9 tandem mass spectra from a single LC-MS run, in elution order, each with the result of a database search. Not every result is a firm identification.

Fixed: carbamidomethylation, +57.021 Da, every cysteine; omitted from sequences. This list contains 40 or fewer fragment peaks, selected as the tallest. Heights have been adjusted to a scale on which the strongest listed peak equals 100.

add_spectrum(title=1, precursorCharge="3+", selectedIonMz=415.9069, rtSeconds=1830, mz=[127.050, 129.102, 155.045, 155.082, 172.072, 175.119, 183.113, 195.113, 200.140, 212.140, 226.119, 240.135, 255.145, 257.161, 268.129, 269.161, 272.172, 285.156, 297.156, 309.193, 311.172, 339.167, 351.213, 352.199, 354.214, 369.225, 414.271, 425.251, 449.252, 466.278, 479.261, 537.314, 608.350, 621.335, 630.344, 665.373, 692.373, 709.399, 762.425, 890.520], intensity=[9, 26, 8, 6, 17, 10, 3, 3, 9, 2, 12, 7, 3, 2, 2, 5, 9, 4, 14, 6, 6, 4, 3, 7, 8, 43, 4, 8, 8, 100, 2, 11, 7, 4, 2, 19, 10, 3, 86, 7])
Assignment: GNIAKPGAAPPPR, probability 0.75
Peak assignments: y4+ (466.278), y8+ (762.425), y3+ (369.225), y7+ (665.373), b2+ (172.072), internal-PGAA (297.156), internal-PGA (226.119), y5+ (537.314), y1+ (175.119), b8-NH3+ (692.373), internal-AK (200.140), y2+ (272.172), internal-AKPG (354.214), b2-NH3+ (155.045), y4-NH3+ (449.252), y3-NH3+ (352.199), y9+ (890.520), y6+ (608.350), internal-AAP (240.135), internal-PG (155.082), b7-NH3++ (311.172), y5++ (269.161), b7-NH3+ (621.335), b3+ (285.156), b4-NH3+ (339.167), y2-NH3+ (255.145), internal-PP (195.113), y3-H2O+ (351.213), b8+ (709.399), a3+ (257.161), b3-NH3+ (268.129), b11-NH3++ (479.261)

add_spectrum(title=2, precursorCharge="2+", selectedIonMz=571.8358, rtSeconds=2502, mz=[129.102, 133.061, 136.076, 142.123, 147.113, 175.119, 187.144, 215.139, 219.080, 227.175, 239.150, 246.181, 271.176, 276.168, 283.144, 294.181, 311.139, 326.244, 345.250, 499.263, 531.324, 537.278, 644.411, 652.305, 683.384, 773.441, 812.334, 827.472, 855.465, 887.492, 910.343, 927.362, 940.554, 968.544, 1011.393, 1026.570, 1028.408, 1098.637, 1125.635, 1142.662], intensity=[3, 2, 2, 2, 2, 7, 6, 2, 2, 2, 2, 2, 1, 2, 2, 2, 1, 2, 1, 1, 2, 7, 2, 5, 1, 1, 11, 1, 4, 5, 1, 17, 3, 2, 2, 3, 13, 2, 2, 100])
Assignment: not identified

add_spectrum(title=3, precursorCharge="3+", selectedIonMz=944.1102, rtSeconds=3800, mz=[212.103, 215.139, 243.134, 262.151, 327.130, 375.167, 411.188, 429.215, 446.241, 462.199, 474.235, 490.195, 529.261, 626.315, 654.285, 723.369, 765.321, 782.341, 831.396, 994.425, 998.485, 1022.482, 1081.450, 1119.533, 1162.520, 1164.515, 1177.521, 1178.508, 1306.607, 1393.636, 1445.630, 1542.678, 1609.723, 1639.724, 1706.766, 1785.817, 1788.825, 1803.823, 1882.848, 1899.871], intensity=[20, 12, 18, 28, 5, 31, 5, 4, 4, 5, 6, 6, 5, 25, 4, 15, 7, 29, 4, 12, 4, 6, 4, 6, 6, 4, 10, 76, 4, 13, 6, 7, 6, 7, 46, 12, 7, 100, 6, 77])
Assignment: IEVDPNYVPPPSESKP[+15.9949]APDQGYGDSR, probability 0.30
Peak assignments: y17+ (1803.823), y11+ (1178.508), y16+ (1706.766), internal-PNY (375.167), y7+ (782.341), y2+ (262.151), internal-PPSESK (626.315), internal-PN (212.103), b2+ (243.134), y13+ (1393.636), a2+ (215.139), y9+ (994.425), y17-H2O+ (1785.817), y7-NH3+ (765.321), y18-H2O+ (1882.848), y15+ (1609.723), internal-DPNY (490.195), internal-PNYV (474.235), internal-DPN (327.130), internal-PSESK (529.261), internal-PPSE (411.188), y6+ (654.285), y12+ (1306.607), b7+ (831.396)

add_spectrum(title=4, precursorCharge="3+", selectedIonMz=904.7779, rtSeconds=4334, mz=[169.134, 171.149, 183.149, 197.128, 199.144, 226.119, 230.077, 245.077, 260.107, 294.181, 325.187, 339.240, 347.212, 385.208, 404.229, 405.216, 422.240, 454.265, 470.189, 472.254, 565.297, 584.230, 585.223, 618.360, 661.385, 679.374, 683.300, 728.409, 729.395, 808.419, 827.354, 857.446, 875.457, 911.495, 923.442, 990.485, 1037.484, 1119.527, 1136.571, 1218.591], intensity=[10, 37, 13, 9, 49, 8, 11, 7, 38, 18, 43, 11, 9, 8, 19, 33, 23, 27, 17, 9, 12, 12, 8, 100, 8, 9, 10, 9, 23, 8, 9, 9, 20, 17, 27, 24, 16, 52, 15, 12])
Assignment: VVMQPIKN[+0.9840]PGAEDNVEDEQPVQFK, probability 0.65 or VVMQ[+0.9840]PIKNPGAEDNVEDEQPVQFK, probability 0.15
The fragments leave the site open.
Peak assignments, assuming the first: y5+ (618.360), y9+ (1119.527), b2+ (199.144), internal-QPV (325.187), internal-MQ (260.107), a2+ (171.149), y3-NH3+ (405.216), internal-PIKN[+0.9840] (454.265), y8+ (990.485), y3+ (422.240), y6-NH3+ (729.395), y7+ (875.457), y3-H2O+ (404.229), y2+ (294.181), internal-DEQP (470.189), b8+ (911.495), internal-PGAEDN (584.230), y10+ (1218.591), internal-PIK (339.240), internal-DN (230.077), internal-PV-CO (169.134), y7-H2O+ (857.446), internal-PVQF (472.254), internal-PV (197.128), internal-QP (226.119), internal-ED (245.077)

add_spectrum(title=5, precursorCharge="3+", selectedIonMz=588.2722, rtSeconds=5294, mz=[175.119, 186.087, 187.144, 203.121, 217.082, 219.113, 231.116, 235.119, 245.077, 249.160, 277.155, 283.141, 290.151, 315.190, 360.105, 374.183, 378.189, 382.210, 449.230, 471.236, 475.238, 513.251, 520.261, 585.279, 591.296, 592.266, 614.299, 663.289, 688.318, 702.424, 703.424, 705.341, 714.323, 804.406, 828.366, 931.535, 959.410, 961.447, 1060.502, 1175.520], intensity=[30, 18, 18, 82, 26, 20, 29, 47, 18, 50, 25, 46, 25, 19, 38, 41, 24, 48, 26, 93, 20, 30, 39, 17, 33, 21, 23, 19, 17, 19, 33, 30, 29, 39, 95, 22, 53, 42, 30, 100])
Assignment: MVFAAANVMNENPHAF, probability 0.99
Termini: one end was not made by the enzyme
Peak assignments: y7+ (828.366), y4+ (471.236), a2+ (203.121), y8+ (959.410), internal-PH (235.119), y3+ (374.183), b8+ (804.406), b5+ (520.261), b6+ (591.296), b7+ (705.341), b2+ (231.116), y6+ (714.323), internal-FAA (290.151), b3+ (378.189), y2-H2O+ (219.113), internal-AN (186.087), b7-NH3+ (688.318), y5+ (585.279)

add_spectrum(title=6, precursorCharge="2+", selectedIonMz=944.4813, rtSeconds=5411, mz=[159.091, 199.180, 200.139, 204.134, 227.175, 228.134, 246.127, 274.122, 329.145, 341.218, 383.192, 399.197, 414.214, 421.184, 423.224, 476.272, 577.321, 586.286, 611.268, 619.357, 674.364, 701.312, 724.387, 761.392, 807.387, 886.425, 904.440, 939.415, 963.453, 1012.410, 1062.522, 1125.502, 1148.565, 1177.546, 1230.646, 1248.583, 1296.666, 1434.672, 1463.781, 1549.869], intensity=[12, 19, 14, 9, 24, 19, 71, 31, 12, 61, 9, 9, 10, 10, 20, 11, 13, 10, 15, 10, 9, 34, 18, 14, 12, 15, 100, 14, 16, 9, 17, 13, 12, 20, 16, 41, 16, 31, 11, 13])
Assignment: LLNLWADVSDSHNLYK, probability 0.75
Peak assignments: b3+ (341.218), y11+ (1248.583), y12+ (1434.672), b2+ (227.175), y10+ (1177.546), a2+ (199.180), y9+ (1062.522), y8+ (963.453), y6+ (761.392), imm. W (159.091), internal-NLW (414.214), y5+ (674.364)

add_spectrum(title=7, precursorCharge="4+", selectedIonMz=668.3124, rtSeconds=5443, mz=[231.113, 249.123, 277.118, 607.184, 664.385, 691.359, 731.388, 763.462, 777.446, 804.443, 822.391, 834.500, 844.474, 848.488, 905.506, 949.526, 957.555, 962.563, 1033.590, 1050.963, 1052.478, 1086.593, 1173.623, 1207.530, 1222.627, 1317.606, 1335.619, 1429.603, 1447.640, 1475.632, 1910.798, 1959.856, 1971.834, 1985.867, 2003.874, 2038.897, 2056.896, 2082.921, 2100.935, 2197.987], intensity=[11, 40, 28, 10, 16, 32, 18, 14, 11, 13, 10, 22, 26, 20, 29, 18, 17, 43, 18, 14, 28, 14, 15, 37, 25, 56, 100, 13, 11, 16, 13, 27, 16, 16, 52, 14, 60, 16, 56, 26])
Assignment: none found

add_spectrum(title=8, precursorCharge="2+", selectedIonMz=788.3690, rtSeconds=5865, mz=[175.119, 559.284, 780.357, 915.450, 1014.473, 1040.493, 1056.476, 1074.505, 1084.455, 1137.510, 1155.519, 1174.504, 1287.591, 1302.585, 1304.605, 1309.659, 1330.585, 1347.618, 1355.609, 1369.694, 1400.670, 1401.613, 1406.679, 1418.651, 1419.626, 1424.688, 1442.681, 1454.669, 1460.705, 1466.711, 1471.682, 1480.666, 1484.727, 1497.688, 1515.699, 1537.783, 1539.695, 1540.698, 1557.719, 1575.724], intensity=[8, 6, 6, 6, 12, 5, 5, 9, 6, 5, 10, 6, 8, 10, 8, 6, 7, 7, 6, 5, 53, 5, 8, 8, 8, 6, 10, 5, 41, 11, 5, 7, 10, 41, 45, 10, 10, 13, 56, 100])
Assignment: unidentified

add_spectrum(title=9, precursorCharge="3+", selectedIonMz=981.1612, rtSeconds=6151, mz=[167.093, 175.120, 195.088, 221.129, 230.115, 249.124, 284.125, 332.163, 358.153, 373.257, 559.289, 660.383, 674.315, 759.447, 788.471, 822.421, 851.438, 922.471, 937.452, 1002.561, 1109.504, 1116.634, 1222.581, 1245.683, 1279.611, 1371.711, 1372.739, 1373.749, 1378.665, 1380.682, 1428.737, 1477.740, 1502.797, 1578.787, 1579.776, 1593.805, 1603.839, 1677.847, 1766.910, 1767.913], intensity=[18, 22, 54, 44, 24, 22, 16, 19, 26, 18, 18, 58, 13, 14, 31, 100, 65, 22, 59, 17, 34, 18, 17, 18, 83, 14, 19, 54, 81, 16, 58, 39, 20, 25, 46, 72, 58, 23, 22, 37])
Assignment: TFTQLDPAYNLVTVVGLGDN[+0.9840]NAGYNKR, probability 0.85
Peak assignments: y7+ (822.421), y12+ (1279.611), y13+ (1378.665), y8+ (937.452), a2+ (221.129), y14+ (1477.740), y10+ (1109.504), y15+ (1578.787), internal-TQ (230.115), y16+ (1677.847), y1+ (175.120), b2+ (249.124), b3-H2O+ (332.163), internal-PAYNL (559.289), y11+ (1222.581), internal-DPA (284.125)

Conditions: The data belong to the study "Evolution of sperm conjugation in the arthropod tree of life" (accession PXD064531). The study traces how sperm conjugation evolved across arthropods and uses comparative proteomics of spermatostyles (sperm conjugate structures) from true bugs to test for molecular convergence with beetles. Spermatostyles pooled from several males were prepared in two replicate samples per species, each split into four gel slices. Sample details: organism: Cuerna striata; material: spermatostyles (pooled from several males); extract: SDS-PAGE gel slice, in-gel tryptic digest; fraction: gel slice 3. Proteins were cut into peptides with trypsin. Instrument used: Orbitrap Fusion Lumos.